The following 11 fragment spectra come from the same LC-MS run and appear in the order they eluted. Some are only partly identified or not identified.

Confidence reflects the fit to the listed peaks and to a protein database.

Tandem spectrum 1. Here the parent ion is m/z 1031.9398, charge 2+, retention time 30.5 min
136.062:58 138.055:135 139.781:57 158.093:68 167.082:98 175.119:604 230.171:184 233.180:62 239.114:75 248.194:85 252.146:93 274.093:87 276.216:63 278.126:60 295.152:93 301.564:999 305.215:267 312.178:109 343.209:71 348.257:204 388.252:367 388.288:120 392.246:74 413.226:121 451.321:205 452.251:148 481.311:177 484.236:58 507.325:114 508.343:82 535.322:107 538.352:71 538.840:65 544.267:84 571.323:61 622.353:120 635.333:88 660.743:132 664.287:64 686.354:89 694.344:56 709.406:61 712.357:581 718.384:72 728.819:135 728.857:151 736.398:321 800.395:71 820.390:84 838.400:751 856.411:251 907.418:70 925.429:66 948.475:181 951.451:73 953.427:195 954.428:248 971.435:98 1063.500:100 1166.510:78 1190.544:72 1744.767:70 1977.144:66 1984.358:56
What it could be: {"[TMTpro]-M[Oxidation]FSNPDN[Deamidated]GS[Phospho]PAMTHR": "90%"}
Calculated mass: 2061.8610 Da | Source protein: Electrogenic sodium bicarbonate cotransporter 1 (Slc4a4, O88343) | Residues: 237-251
Fragment assignments: 158.093 = y1-NH3 | 175.119 = y1 | 295.152 = y2-NH3 | 305.215 = cleaved tag | 312.178 = y2 | 413.226 = y3 | 452.251 = b1 | 535.322 = b2-CH4SO | 544.267 = y4 | 571.323 = a2 | 622.353 = b3-CH4SO | 686.354 = b3 | 694.344 = y6-H2O | 712.357 = y6 | 736.398 = b4-CH4SO | 800.395 = b4 | 838.400 = y8-H3PO4 | 948.475 = b6-CH4SO | 953.427 = y9-H3PO4 | 1063.500 = b7-CH4SO | 1166.510 = b8-H2O

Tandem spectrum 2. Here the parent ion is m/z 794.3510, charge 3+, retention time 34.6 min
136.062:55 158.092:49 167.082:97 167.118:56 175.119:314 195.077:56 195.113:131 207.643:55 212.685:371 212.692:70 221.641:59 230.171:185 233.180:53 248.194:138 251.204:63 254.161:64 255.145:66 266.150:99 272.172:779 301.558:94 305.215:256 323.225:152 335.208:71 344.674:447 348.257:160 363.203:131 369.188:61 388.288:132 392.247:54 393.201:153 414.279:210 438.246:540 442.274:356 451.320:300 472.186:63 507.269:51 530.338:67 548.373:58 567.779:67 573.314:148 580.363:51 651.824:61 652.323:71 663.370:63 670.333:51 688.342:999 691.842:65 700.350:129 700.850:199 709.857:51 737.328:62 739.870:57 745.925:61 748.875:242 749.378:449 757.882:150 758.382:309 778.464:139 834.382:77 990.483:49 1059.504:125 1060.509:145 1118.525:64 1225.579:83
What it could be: {"[TMTpro]-HMDPPPAPMQDRS[Phospho]PS[Phospho]PR selected as M+1": "85%"}
Calculated mass: 2379.0227 Da | Source protein: Microtubule-associated protein 1B (Map1b, P14873) | Residues: 2193-2209
Fragment assignments: 158.092 = y1-NH3 | 167.118 = internal PP-CO | 175.119 = y1 | 195.113 = internal PP | 221.641 = b1++ | 254.161 = y2-H2O | 255.145 = y2-NH3 | 266.150 = internal PPA | 272.172 = y2 | 305.215 = cleaved tag | 344.674 = b3++ | 363.203 = internal PPPA | 393.201 = b4++ | 414.279 = a1 | 438.246 = y4-H3PO4 | 442.274 = b1 | 472.186 = internal PMQD | 573.314 = b2 | 670.333 = b3-H2O | 688.342 = b3

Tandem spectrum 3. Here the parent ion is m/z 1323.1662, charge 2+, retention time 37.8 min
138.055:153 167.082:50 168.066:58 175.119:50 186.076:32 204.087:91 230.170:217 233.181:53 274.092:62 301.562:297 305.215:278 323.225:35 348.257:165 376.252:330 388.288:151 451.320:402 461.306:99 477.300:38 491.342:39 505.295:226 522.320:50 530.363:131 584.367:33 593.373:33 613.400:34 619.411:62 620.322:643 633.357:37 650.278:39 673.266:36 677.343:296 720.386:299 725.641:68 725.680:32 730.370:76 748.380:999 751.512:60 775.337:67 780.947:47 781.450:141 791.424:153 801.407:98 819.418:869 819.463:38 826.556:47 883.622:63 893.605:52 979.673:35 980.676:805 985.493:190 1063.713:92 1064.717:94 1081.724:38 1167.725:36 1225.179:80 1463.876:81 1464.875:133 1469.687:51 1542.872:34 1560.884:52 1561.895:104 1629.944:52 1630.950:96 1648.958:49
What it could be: {"[TMTpro]-AEDGAAPS[Phospho]PSSET[Phospho]PK[TMTpro]K[TMTpro] selected as M+1": "35%", "[TMTpro]-AEDGAAPS[Phospho]PS[Phospho]SETPK[TMTpro]K[TMTpro] selected as M+1": "30%", "[TMTpro]-AEDGAAPS[Phospho]PSS[Phospho]ETPK[TMTpro]K[TMTpro] selected as M+1": "30%"}
The fragments leave the site open.
Source protein: Myristoylated alanine-rich C-kinase substrate (Marcks, P26645) | Residues: 131-146
Fragment assignments, assuming the first: 305.215 = cleaved tag | 348.257 = a1 | 376.252 = b1 | 451.320 = y1 | 477.300 = a2 | 505.295 = b2 | 530.363 = internal PK[TMTpro] | 620.322 = b3 | 677.343 = b4 | 720.386 = a5 | 730.370 = b5-H2O | 748.380 = b5 | 791.424 = a6 | 801.407 = b6-H2O | 819.418 = b6 | 883.622 = y2 | 980.676 = y3 | 985.493 = b8-H3PO4 | 1063.713 = y4-H3PO4 | 1064.717 = y4-H3PO4 isotope | 1463.876 = y8-H3PO4 | 1464.875 = y8-H3PO4 isotope

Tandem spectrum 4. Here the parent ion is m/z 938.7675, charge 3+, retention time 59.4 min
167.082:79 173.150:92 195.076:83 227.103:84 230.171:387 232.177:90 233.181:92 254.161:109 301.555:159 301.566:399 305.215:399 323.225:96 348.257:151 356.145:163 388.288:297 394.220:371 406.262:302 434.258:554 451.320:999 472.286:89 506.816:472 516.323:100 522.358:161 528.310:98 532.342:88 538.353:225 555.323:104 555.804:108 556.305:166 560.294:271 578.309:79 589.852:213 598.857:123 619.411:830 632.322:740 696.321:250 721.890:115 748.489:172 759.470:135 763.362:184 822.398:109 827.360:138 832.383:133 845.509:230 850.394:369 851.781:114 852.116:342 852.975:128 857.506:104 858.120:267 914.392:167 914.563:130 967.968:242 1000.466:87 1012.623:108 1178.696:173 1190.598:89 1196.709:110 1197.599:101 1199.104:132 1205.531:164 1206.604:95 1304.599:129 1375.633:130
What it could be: {"[TMTpro]-EM[Oxidation]DMS[Phospho]PEEVAPSPRAS[Phospho]PAK[TMTpro] selected as M+1": "85%", "[TMTpro]-EM[Oxidation]DMSPEEVAPS[Phospho]PRAS[Phospho]PAK[TMTpro] selected as M+1": "15%"}
The fragments leave the site open.
Calculated mass: 2812.2711 Da | Source protein: E3 ubiquitin-protein ligase TRIM32 (Trim32, Q8CH72) | Residues: 326-344
Fragment assignments, assuming the first: 305.215 = cleaved tag | 356.145 = internal PEE | 406.262 = a1 | 434.258 = b1 | 451.320 = y1 | 506.816 = y7-H3PO4++ | 522.358 = y2 | 555.804 = y7++ | 556.305 = y7++ isotope | 598.857 = y9-H3PO4++ | 619.411 = y3 | 632.322 = b3-CH4SO | 696.321 = b3 | 759.470 = y5-H3PO4 | 763.362 = b4-CH4SO | 827.360 = b4 | 1012.623 = y7-H3PO4 | 1196.709 = y9-H3PO4

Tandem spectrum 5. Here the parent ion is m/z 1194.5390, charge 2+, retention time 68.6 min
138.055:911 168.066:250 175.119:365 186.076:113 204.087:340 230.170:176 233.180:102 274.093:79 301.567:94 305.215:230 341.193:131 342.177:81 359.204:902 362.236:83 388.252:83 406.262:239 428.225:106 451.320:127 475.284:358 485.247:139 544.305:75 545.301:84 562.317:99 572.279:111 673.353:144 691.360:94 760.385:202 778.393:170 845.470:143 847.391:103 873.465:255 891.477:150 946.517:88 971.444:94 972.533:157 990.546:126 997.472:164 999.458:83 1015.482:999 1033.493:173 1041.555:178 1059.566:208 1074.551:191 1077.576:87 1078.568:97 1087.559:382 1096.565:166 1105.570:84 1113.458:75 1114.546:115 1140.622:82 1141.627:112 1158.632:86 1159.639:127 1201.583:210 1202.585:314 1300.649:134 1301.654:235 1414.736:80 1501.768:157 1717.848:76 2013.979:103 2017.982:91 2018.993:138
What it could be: {"[TMTpro]-TS[Phospho]SESIVSVPASSTSGS[Phospho]PSR selected as M+1": "70%", "[TMTpro]-TSS[Phospho]ESIVSVPASSTSGS[Phospho]PSR selected as M+1": "20%", "[TMTpro]-TSSES[Phospho]IVSVPASSTSGS[Phospho]PSR selected as M+1": "5%"}
The fragments leave the site open.
Source protein: Actin-binding LIM protein 2 (Ablim2, Q8BL65) | Residues: 278-297
Fragment assignments, assuming the first: 175.119 = y1 | 305.215 = cleaved tag | 341.193 = y3-H2O | 342.177 = y3-NH3 | 359.204 = y3 | 406.262 = b1 | 428.225 = y4-H3PO4 | 475.284 = b2-H3PO4 | 485.247 = y5-H3PO4 | 562.317 = b3-H3PO4 | 572.279 = y6-H3PO4 | 691.360 = b4-H3PO4 | 778.393 = b5-H3PO4 | 847.391 = y9-H3PO4 | 891.477 = b6-H3PO4 | 971.444 = b6-H2O | 990.546 = b7-H3PO4 | 1015.482 = y11-H3PO4 | 1077.576 = b8-H3PO4 | 1113.458 = y11 | 1114.546 = y12-H3PO4 | 1201.583 = y13-H3PO4 | 1202.585 = y13-H3PO4 isotope | 1300.649 = y14-H3PO4 | 1301.654 = y14-H3PO4 isotope

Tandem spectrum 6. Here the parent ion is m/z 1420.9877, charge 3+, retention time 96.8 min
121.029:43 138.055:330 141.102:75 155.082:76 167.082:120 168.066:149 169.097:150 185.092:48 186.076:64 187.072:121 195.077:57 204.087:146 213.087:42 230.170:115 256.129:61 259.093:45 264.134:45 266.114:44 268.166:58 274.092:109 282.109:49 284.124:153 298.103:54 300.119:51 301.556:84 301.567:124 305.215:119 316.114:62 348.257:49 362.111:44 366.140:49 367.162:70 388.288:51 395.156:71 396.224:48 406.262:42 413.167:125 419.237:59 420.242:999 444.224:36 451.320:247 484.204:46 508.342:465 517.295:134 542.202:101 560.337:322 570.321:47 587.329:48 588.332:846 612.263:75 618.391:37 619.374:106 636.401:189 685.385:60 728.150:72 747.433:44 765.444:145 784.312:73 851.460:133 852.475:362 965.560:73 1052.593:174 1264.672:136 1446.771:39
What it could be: {"[TMTpro]-DPAPPS[Phospho]PTSTSPAVQPGEEAQGDDLS[Phospho]PDSLSEQGK[TMTpro] selected as M+1": "30%", "[TMTpro]-DPAPPS[Phospho]PTSTS[Phospho]PAVQPGEEAQGDDLSPDSLSEQGK[TMTpro] selected as M+1": "25%", "[TMTpro]-DPAPPS[Phospho]PTS[Phospho]TSPAVQPGEEAQGDDLSPDSLSEQGK[TMTpro] selected as M+1": "5%", "[TMTpro]-DPAPPSPTSTS[Phospho]PAVQPGEEAQGDDLS[Phospho]PDSLSEQGK[TMTpro] selected as M+1": "5%"}
The fragments leave the site open.
Fragment assignments, assuming the first: 141.102 = internal PA-CO | 155.082 = internal PG | 167.082 = internal SP-H2O | 169.097 = internal PA | 185.092 = internal SP | 187.072 = internal GE | 213.087 = internal PD | 256.129 = internal SPA | 259.093 = internal EE | 266.114 = internal PGE-H2O | 268.166 = internal PAV | 282.109 = internal PDS-H2O | 284.124 = internal PGE | 298.103 = internal GEE-H2O | 300.119 = internal PDS | 305.215 = cleaved tag | 316.114 = internal GEE | 362.111 = internal PPS[Phospho] | 396.224 = internal PAVQ | 413.167 = internal PGEE | 420.242 = b1 | 451.320 = y1 | 484.204 = internal PGEEA | 508.342 = y2 | 517.295 = b2 | 560.337 = a3 | 570.321 = b3-H2O | 588.332 = b3 | 612.263 = internal PGEEAQ | 618.391 = y3-H2O | 619.374 = y3-NH3 | 636.401 = y3 | 685.385 = b4 | 747.433 = y4-H2O | 765.444 = y4 | 851.460 = b6-H3PO4 | 852.475 = y5 | 965.560 = y6 | 1052.593 = y7 | 1264.672 = y9 | 1446.771 = y11-H3PO4

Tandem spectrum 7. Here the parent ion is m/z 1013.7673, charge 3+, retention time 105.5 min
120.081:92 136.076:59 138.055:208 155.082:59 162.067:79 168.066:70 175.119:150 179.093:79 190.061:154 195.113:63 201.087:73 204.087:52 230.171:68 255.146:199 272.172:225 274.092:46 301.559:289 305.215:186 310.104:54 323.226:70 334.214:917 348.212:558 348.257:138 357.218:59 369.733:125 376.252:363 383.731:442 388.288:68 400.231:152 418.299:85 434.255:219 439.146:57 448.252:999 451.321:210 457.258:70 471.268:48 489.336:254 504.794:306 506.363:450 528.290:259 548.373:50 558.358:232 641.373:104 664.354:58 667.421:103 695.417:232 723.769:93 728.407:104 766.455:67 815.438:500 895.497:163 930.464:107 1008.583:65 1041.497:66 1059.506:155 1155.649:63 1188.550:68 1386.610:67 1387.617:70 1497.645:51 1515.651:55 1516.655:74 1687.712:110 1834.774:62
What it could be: {"[TMTpro]-ALS[Phospho]HAELFGDES[Phospho]EEEDSSLGAGAPR selected as M+1": "90%"}
Calculated mass: 3037.2916 Da | Source protein: RNA exonuclease 1 homolog (Rexo1, Q7TT28) | Residues: 503-527
Fragment assignments: 120.081 = imm. F | 175.119 = y1 | 201.087 = internal AE | 255.146 = y2-NH3 | 272.172 = y2 | 305.215 = cleaved tag | 348.212 = b4-H3PO4++ | 348.257 = a1 | 376.252 = b1 | 383.731 = b5-H3PO4++ | 400.231 = y4 | 448.252 = b6-H3PO4++ | 471.268 = y5 | 489.336 = b2 | 504.794 = b7-H3PO4++ | 528.290 = y6 | 558.358 = b3-H3PO4 | 641.373 = y7 | 664.354 = b10-H3PO4++ | 695.417 = b4-H3PO4 | 728.407 = y8 | 766.455 = b5-H3PO4 | 815.438 = y9 | 895.497 = b6-H3PO4 | 930.464 = y10 | 1008.583 = b7-H3PO4 | 1041.497 = y11-H2O | 1059.506 = y11 | 1155.649 = b8-H3PO4 | 1188.550 = y12 | 1386.610 = y14-H3PO4 | 1387.617 = y14-H3PO4 isotope | 1515.651 = y15-H3PO4 | 1516.655 = y15-H3PO4 isotope | 1687.712 = y17-H3PO4 | 1834.774 = y18-H3PO4

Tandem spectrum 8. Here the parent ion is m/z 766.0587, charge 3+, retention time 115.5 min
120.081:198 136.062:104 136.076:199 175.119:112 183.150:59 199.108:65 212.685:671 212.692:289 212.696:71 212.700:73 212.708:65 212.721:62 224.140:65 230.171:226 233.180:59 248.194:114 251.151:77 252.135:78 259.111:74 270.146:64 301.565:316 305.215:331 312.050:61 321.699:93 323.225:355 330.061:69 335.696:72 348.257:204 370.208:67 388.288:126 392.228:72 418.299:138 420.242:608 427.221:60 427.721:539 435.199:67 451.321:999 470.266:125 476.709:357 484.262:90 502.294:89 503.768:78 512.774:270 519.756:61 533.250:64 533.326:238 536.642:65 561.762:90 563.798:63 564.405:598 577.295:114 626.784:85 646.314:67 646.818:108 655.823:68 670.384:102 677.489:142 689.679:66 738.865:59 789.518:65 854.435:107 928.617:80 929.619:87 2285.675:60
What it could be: {"[TMTpro]-DLHS[Phospho]DLGES[Phospho]SLILK[TMTpro] selected as M+1": "50%", "[TMTpro]-DLHS[Phospho]DLGESS[Phospho]LILK[TMTpro] selected as M+1": "45%"}
The fragments leave the site open.
Source protein: Activin receptor type-1-like (Acvrl1, Q61288) | Residues: 151-164
Fragment assignments, assuming the first: 251.151 = internal LH | 305.215 = cleaved tag | 335.696 = b3++ | 370.208 = b4-H3PO4++ | 420.242 = b1 | 427.721 = b5-H3PO4++ | 451.321 = y1 | 476.709 = b5++ | 484.262 = b6-H3PO4++ | 512.774 = b7-H3PO4++ | 533.250 = b6++ | 533.326 = b2 | 561.762 = b7++ | 564.405 = y2 | 577.295 = b8-H3PO4++ | 670.384 = b3 | 677.489 = y3 | 854.435 = b5-H3PO4

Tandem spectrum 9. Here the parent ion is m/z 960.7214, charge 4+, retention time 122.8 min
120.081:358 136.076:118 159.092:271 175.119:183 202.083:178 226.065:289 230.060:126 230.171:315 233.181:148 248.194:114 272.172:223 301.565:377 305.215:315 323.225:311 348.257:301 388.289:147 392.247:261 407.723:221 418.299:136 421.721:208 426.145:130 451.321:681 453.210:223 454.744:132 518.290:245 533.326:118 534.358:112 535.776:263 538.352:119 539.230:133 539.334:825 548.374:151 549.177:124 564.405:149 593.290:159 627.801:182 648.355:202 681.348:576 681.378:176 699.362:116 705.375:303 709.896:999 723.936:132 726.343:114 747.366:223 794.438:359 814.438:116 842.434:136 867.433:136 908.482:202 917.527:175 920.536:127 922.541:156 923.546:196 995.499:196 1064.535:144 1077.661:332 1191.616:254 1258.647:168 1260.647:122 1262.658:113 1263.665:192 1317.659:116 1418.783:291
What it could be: {"[TMTpro]-SGS[Phospho]YLNSSINSAWSEHSLDPEDIRDELK[TMTpro] selected as M+2": "85%"}
Calculated mass: 3836.8391 Da | Source protein: Metabotropic glycine receptor (Gpr158, Q8C419) | Residues: 692-719
Fragment assignments: 136.076 = imm. Y | 159.092 = imm. W | 305.215 = cleaved tag | 392.247 = b1 | 451.321 = y1 | 453.210 = internal HSLD | 518.290 = b3-H3PO4 | 539.334 = y6++ | 564.405 = y2 | 681.348 = b4-H3PO4 | 709.896 = y9++ | 726.343 = internal PEDIRD | 794.438 = b5-H3PO4 | 908.482 = b6-H3PO4 | 1077.661 = y6 | 1418.783 = y9

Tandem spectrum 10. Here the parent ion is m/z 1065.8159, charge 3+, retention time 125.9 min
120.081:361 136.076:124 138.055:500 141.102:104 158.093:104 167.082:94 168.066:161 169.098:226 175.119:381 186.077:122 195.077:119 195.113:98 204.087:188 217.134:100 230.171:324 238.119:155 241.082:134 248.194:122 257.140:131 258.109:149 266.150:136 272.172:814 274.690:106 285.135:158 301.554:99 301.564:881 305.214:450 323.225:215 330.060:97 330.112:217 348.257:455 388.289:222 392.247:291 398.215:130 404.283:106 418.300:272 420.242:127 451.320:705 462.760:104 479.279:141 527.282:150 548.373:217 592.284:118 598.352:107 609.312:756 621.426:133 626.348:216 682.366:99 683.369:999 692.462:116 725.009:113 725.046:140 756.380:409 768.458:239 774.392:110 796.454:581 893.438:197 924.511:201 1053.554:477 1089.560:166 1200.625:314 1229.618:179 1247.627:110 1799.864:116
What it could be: {"[TMTpro]-SSFGIQEFPAC[Carbamidomethyl]IQ[Deamidated]AS[Phospho]PVHFPNGS[Phospho]PR": "60%", "[TMTpro]-SSFGIQEFPAC[Carbamidomethyl]IQAS[Phospho]PVHFPNGS[Phospho]PR selected as M+1": "30%"}
Deamidation and a 13C precursor both add about 1 Da.
Source protein: Dedicator of cytokinesis protein 4 (Dock4, P59764) | Residues: 1594-1618
Fragment assignments, assuming the first: 120.081 = imm. F | 141.102 = internal PA-CO | 158.093 = y1-NH3 | 169.098 = internal PA | 175.119 = y1 | 257.140 = internal HF-CO | 258.109 = internal QE | 272.172 = y2 | 285.135 = internal HF | 305.214 = cleaved tag | 392.247 = b1 | 398.215 = y4-H3PO4 | 479.279 = b2 | 598.352 = a3 | 609.312 = y6-H3PO4 | 626.348 = b3 | 683.369 = b4 | 756.380 = y7-H3PO4 | 768.458 = a5 | 796.454 = b5 | 893.438 = y8-H3PO4 | 924.511 = b6 | 1053.554 = b7 | 1089.560 = y10-H3PO4 | 1200.625 = b8

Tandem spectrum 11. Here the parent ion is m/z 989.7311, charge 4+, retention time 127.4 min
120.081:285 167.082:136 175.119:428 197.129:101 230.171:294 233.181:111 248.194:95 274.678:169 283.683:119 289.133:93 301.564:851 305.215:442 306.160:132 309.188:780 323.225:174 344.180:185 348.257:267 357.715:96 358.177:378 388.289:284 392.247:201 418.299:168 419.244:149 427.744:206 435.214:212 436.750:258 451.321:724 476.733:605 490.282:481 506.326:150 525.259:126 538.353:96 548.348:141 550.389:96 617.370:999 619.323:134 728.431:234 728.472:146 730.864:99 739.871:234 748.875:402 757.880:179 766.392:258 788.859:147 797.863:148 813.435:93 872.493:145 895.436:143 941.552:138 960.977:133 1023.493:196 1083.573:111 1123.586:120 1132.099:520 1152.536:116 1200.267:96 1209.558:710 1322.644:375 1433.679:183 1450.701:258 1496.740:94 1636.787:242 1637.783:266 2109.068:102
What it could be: {"[TMTpro]-SRS[Phospho]PGTPAGEGSGS[Phospho]PPK[TMTpro]WQIGEQEFEALMR selected as M+1": "50%", "[TMTpro]-SRS[Phospho]PGT[Phospho]PAGEGSGSPPK[TMTpro]WQIGEQEFEALMR selected as M+1": "35%", "[TMTpro]-SRS[Phospho]PGTPAGEGS[Phospho]GSPPK[TMTpro]WQIGEQEFEALMR selected as M+1": "15%"}
The fragments leave the site open.
Source protein: Alpha-adducin (Add1, Q9QYC0) | Residues: 353-382
Fragment assignments, assuming the first: 120.081 = imm. F | 175.119 = y1 | 274.678 = b2++ | 289.133 = y2-NH3 | 305.215 = cleaved tag | 306.160 = y2 | 309.188 = b3-H3PO4++ | 357.715 = b4-H3PO4++ | 358.177 = b3++ | 392.247 = b1 | 419.244 = y3 | 435.214 = b5++ | 436.750 = b6-H3PO4++ | 476.733 = b6-H2O++ | 490.282 = y4 | 525.259 = b7-H2O++ | 548.348 = b2 | 617.370 = b3-H3PO4 | 619.323 = y5 | 766.392 = y6 | 797.863 = b14-H3PO4++ | 872.493 = b6-H3PO4 | 895.436 = y7 | 941.552 = internal PPK[TMTpro]WQ | 1023.493 = y8 | 1083.573 = y15++ | 1123.586 = y16-NH3++ | 1132.099 = y16++ | 1152.536 = y9 | 1209.558 = y10 | 1322.644 = y11 | 1433.679 = y12-NH3 | 1450.701 = y12 | 1636.787 = y13 | 1637.783 = y13 isotope

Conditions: Sampled organism(s): Mus musculus. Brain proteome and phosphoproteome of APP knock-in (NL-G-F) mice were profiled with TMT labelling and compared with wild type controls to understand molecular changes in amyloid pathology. Sample details: material: brain. The sample was digested using trypsin. Fragment spectra were generated by HCD and measured on Q Exactive HF.